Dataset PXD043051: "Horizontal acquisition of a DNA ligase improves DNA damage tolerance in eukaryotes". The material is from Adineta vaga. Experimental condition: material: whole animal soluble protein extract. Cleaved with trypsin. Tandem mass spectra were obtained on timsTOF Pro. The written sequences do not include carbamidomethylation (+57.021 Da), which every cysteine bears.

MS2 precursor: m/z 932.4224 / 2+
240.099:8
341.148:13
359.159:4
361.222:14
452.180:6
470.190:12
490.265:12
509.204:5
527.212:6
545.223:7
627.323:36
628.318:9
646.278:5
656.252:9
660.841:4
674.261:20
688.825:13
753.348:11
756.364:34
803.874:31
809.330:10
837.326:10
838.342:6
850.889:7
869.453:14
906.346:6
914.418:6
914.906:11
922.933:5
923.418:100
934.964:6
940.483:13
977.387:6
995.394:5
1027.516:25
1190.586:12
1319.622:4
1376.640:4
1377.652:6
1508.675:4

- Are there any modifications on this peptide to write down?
  No.

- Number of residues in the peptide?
  The peptide has 16 residues.

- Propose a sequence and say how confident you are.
  EQTEGEYSALEHESVR (99%)

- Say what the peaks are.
  b2-H2O at 240.099; b3-H2O at 341.148; b3 at 359.159; y3 at 361.222; b4-H2O at 470.190; y4 at 490.265; b5-H2O at 527.212; b5 at 545.223; y5 at 627.323; b6-H2O at 656.252; b6 at 674.261; y12 2+ at 688.825; y13 2+ at 753.348; y6 at 756.364; y14 2+ at 803.874; a7 at 809.330; b7 at 837.326; y7 at 869.453; b8-H2O at 906.346; prec-H2O 2+ at 923.418; y8 at 940.483; b9-H2O at 977.387; b9 at 995.394; y9 at 1027.516; y10 at 1190.586; y11 at 1319.622; y12 at 1376.640; y12 isotope at 1377.652

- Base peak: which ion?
  m/z: 923.418 | Ion: prec-H2O 2+ | Description: the whole peptide after loss of water

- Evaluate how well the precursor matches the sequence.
  We calculate m/z 932.4214, so the error is +1.1 ppm.

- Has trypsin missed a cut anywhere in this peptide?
  Count: 0.